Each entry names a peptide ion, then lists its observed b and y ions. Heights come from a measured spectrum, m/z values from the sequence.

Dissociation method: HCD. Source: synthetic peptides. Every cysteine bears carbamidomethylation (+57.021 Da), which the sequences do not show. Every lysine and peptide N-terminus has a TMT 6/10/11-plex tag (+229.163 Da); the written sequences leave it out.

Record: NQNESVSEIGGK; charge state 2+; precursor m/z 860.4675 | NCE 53
	344.213;100 = b1
	376.276;13 = y1
	433.297;8 = y2
	472.272;33 = b2
	490.319;15 = y3
	586.315;22 = b3
	603.403;5 = y4
	715.357;18 = b4
	802.389;11 = b5
	901.458;2 = b6
	988.490;1 = b7

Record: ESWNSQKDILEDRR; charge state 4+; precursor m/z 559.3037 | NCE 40
	166.114;100 = y2(2+)
	175.119;74 = y1
	223.627;41 = y3(2+)
	288.148;2 = y4(2+)
	331.220;35 = y2
	344.690;12 = y5(2+)
	359.213;25 = b1
	401.233;74 = y6(2+)
	446.247;49 = y3
	458.746;4 = y7(2+)
	496.949;2 = y10(3+)
	575.290;7 = y4
	596.989;2 = y12(3+)
	626.001;3 = y13(3+)
	632.324;32 = b3
	637.375;4 = y8(2+)
	659.861;6 = b7(2+)
	687.365;14 = b13(3+)
	688.374;29 = y5
	717.375;63 = b8(2+)
	744.920;3 = y10(2+)
	746.367;22 = b4
	773.917;5 = b9(2+)
	801.458;3 = y6
	801.942;3 = y11(2+)
	833.399;7 = b5
	894.981;3 = y12(2+)
	916.485;2 = y7
	938.497;3 = y13(2+)
	952.494;9 = b12(2+)

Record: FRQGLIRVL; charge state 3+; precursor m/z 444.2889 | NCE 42
	132.102;27 = y1
	231.170;21 = y2
	267.173;44 = b2(2+)
	359.714;58 = b4(2+)
	377.239;66 = b1
	387.271;82 = y3
	416.256;97 = b5(2+)
	472.798;46 = b6(2+)
	477.814;7 = y8(2+)
	500.355;100 = y4
	533.340;47 = b2
	613.440;28 = y5
	670.461;56 = y6
	718.420;7 = b4
	798.520;25 = y7
	831.504;13 = b5
	944.588;7 = b6

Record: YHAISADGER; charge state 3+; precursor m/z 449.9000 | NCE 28
	175.119;8 = y1
	265.650;73 = b2(2+)
	301.168;62 = b3(2+)
	357.710;13 = b4(2+)
	361.183;30 = y3
	374.185;2 = y7(2+)
	393.234;11 = b1
	401.226;11 = b5(2+)
	436.745;2 = b6(2+)
	476.210;15 = y4
	494.258;4 = b7(2+)
	522.769;1 = b8(2+)
	530.292;46 = b2
	547.247;20 = y5
	601.330;47 = b3
	634.279;100 = y6
	714.414;2 = b4
	747.363;20 = y7
	818.400;5 = y8

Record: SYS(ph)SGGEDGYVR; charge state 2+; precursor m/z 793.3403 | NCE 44
	175.119;68 = y1
	274.187;7 = y2
	317.202;36 = b1
	437.251;3 = y3
	480.266;13 = b2
	494.272;100 = y4
	609.299;10 = y5
	795.363;2 = y7
	852.385;6 = y8
	939.417;4 = y9

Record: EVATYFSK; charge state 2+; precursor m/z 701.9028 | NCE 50
	359.213;100 = b1
	376.276;12 = y1
	458.281;38 = b2
	463.308;11 = y2
	529.318;31 = b3
	610.376;6 = y3
	630.366;12 = b4
	773.440;2 = y4
	793.429;2 = b5